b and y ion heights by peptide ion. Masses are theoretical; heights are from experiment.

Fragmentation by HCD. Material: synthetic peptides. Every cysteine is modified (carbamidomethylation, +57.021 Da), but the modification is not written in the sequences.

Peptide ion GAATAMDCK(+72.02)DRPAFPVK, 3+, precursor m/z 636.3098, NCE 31
(147.113 100) y1|(129.066 95) b2
(343.234 58) y3|(200.103 40) b3
(301.151 27) b4|(658.392 20) y6
(814.493 17) y7|(929.520 10) y8
(246.181 9) y2|(803.889 7) y13²⁺
(503.228 7) b6|(465.264 6) y8²⁺
(561.340 4) y5|(768.371 4) y12²⁺

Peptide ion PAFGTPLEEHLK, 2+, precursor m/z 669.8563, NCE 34
(865.478 100) y7|(169.097 97) b2
(1170.615 51) y10|(1023.547 45) y9
(1241.652 25) y11|(147.113 24) y1
(397.256 19) y3|(316.166 14) b3
(526.298 11) y4|(373.187 11) b4
(621.330 11) y11²⁺|(966.525 10) y8
(655.341 9) y5|(768.425 9) y6
(260.197 9) y2|(433.243 9) y7²⁺
(474.235 6) b5|(1079.516 6) b10
(942.457 5) b9|(540.261 4) b10²⁺

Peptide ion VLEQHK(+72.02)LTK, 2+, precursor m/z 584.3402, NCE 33
(955.521 100) y7|(534.806 59) y8²⁺
(213.160 46) b2|(698.420 42) y5
(561.361 31) y4|(826.478 30) y6
(248.160 29) y2|(147.113 24) y1
(478.264 21) y7²⁺|(1068.605 19) y8
(807.436 17) b6|(920.520 13) b7
(361.245 10) y3|(342.202 7) b3
(607.320 7) b5|(1021.568 5) b8
(470.261 5) b4|(413.743 4) y6²⁺
(349.713 4) y5²⁺|(404.222 2) b6²⁺
(511.287 1) b8²⁺

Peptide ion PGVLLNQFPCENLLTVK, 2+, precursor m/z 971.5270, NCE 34
(254.150 100) b3|(1073.566 93) y9
(367.234 54) b4|(155.081 46) b2
(1220.634 37) y10|(480.318 27) b5
(1462.736 27) y12|(844.956 23) y14²⁺
(869.488 18) b8|(347.229 18) y3
(147.113 18) y1|(722.420 15) b7
(460.313 14) y4|(1575.820 13) y13
(1369.657 12) b12|(246.181 11) y2
(594.361 11) b6|(687.440 10) y6
(1348.693 10) y11|(1255.614 8) b11
(573.397 6) y5|(976.513 6) y8
(816.483 5) y7|(1482.741 4) b13
(1688.904 3) y14

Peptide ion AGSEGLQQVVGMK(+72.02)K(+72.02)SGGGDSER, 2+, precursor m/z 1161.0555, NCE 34
(1451.679 100) y13|(1352.611 92) y12
(391.194 67) y3|(175.119 48) y1
(1164.549 45) y10|(764.317 45) y8
(964.433 41) y9|(1550.748 38) y14
(1295.590 28) y11|(216.098 21) b3
(129.066 13) b2

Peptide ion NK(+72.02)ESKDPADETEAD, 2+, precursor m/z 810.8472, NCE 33
(315.166 100) b2|(774.363 42) b6
(444.209 37) b3|(134.045 26) y1
(205.082 22) y2|(942.453 21) b8
(1057.480 19) b9|(1186.522 18) b10
(593.765 17) b10²⁺|(529.243 16) b9²⁺
(644.289 14) b11²⁺|(531.241 11) b4
(847.332 10) y8|(1287.570 9) b11
(1306.528 9) y12|(1177.485 8) y11
(744.328 6) b13²⁺|(334.124 5) y3
(659.336 5) b5|(471.730 5) b8²⁺
(435.172 4) y4|(708.810 4) b12²⁺
(1090.453 3) y10|(1416.613 3) b12
(871.416 2) b7|(436.211 2) b7²⁺
(564.215 1) y5|(962.359 1) y9

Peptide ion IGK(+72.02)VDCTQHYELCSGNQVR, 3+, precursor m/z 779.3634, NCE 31
(371.229 100) b3|(175.119 67) y1
(660.342 16) y6|(1225.563 15) y10
(1062.500 15) y9|(171.113 12) b2
(573.310 10) y5|(1031.952 9) b17²⁺
(470.297 7) b4|(758.859 7) b12²⁺
(516.289 6) y4|(702.317 5) b11²⁺
(531.753 3) y9²⁺|(1081.486 3) b18²⁺
(637.795 3) b10²⁺|(274.187 3) y2
(1111.520 2) b9|(1083.489 2) y17²⁺
(1362.622 1) y11|(402.246 1) y3

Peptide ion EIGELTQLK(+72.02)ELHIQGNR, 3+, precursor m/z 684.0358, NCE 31
(754.913 100) y12²⁺|(724.385 66) y6
(474.242 57) y4|(640.359 55) y10²⁺
(904.487 49) y15²⁺|(583.817 45) y9²⁺
(966.512 44) y8|(587.326 43) y5
(243.134 43) b2|(300.155 41) b3
(1166.628 38) y9|(346.183 37) y3
(837.469 36) y7|(811.455 36) y13²⁺
(1279.712 30) y10|(175.119 24) y1
(704.389 22) y11²⁺|(362.696 16) y6²⁺
(429.198 13) b4|(483.759 11) y8²⁺
(875.976 10) y14²⁺|(1407.770 9) y11
(289.162 8) y2|(419.238 6) y7²⁺
(1084.589 4) b9|(542.282 4) b5
(961.029 3) y16²⁺|(771.388 2) b7
(884.472 2) b8|(643.330 2) b6
(938.494 1) b16²⁺|(732.391 1) b12²⁺
(1326.715 1) b11|(788.933 1) b13²⁺
(1213.631 1) b10|(1508.818 1) y12

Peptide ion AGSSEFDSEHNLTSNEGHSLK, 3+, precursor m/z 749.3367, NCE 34
(972.474 100) y9|(907.919 98) y16²⁺
(871.427 62) y8|(834.385 55) y15²⁺
(129.066 52) b2|(541.309 47) y5
(1015.956 46) y18²⁺|(776.871 45) y14²⁺
(216.098 40) b3|(1085.559 38) y10
(347.229 38) y3|(1199.601 36) y11
(147.113 32) y1|(668.834 28) y12²⁺
(784.395 23) y7|(1059.472 19) y19²⁺
(1087.983 16) y20²⁺|(260.197 14) y2
(670.352 13) y6|(484.288 12) y4
(436.217 11) y8²⁺|(733.355 8) y13²⁺

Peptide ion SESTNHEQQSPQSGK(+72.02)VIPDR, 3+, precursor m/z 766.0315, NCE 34
(387.199 100) y3|(943.521 87) y8
(175.119 74) y1|(856.489 62) y7
(599.351 53) y5|(500.283 51) y4
(1168.632 50) y10|(1128.455 38) b10
(1041.423 28) b9|(584.820 27) y10²⁺
(913.365 27) b8|(217.082 26) b2
(785.306 20) b7|(1071.579 18) y9
(799.467 12) y6|(656.263 9) b6
(1255.664 9) y11|(946.466 9) y16²⁺
(1040.506 8) y18²⁺|(536.293 7) y9²⁺
(1497.620 7) b14|(1353.567 6) b12
(290.146 5) y2|(564.731 5) b10²⁺
(194.103 3) y3²⁺

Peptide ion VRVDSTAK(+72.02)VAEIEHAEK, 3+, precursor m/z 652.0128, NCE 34
(926.458 100) y8|(929.505 79) b8
(729.389 49) b7|(1025.526 41) y9
(726.378 29) y6|(855.421 28) y7
(147.113 24) y1|(484.251 24) y4
(1028.573 18) b9|(613.294 17) y5
(465.256 17) b8²⁺|(470.272 12) b4
(658.352 11) b6|(1228.653 9) b11
(347.193 8) y3|(1225.642 7) y10
(463.733 6) y8²⁺|(1470.780 5) b13
(557.304 5) b5|(363.693 5) y6²⁺
(513.267 5) y9²⁺|(804.423 4) b14²⁺
(276.155 4) y2|(256.177 3) b2

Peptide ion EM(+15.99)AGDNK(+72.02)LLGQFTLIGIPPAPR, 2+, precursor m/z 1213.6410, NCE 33
(537.314 100) y5|(1366.784 36) y13
(1479.868 23) y14|(707.420 16) y7
(1592.952 12) y15|(1181.704 11) y11
(272.172 8) y2|(1034.636 7) y10
(820.504 7) y8|(440.262 6) y4
(1309.763 4) y12|(933.588 4) y9
(277.085 3) b2|(650.398 3) y6
(834.330 3) b7|(175.119 3) y1
(634.214 2) b6|(947.414 2) b8
(1793.068 2) y16|(520.171 1) b5
(343.209 1) y3|(1907.111 1) y17
(1060.498 1) b9|(348.122 1) b3
(405.144 1) b4|(1117.519 1) b10